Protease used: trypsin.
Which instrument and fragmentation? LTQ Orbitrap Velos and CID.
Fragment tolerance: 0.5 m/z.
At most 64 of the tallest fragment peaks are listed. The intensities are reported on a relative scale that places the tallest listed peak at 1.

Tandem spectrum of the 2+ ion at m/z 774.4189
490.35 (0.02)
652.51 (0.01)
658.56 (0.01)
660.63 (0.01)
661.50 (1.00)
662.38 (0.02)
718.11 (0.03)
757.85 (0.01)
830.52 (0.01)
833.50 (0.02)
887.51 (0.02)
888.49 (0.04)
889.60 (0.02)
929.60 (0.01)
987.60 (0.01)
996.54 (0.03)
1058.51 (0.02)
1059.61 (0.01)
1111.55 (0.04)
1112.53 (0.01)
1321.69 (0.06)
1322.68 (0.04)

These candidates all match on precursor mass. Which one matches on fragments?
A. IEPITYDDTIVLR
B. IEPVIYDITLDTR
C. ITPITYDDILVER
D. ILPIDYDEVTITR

Best fit: D

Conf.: secure
Fragment matches:
490.35	y4
996.54	y8
1111.55	y9
1321.69	y11
661.50	y11++
718.11	y12++
830.52	b7
1112.53	y9 isotope
1322.68	y11 isotope